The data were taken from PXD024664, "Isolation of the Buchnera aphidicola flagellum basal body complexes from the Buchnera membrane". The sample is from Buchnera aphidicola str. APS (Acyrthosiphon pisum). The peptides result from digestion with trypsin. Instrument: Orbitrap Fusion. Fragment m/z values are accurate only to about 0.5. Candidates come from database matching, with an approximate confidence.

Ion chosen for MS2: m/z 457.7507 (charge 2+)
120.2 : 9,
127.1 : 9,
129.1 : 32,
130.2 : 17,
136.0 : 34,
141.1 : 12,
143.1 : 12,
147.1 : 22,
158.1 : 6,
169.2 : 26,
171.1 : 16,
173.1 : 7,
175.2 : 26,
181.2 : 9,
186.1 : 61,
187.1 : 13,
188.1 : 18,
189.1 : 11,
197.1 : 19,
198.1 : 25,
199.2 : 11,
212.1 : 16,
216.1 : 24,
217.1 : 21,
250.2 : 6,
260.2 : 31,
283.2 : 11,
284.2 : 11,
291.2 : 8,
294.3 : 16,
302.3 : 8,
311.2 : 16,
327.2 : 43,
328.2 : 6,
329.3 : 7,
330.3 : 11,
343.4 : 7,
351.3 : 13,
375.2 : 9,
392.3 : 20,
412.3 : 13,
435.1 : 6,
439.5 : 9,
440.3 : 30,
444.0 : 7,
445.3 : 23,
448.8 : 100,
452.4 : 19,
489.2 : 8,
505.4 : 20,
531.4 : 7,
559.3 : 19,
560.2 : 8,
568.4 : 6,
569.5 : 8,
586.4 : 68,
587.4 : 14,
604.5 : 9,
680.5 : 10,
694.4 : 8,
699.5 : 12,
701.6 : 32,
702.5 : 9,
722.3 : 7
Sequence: NTIPNDLK, 99%
Modifications: none | Precursor error: -0.1 ppm | Matched intensity: 35% | Bond coverage: 6 of 7 | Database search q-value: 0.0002 | Stretches of unproven order: N1-T2
Peaks accounted for: precursor-H2O++ (448.8) | y5+ (586.4) | y1-H2O+ (129.1) | y2+ (260.2) | b2-H2O+ (198.1) | b2+ (216.1) | y1+ (147.1) | a2+ (188.1) | b3-H2O+ (311.2) | y5+ isotope (587.4) | y6+ (699.5) | y3+ (375.2) | y5-NH3+ (569.5) | y4+ (489.2) | b3+ (329.3) | y5-H2O+ (568.4)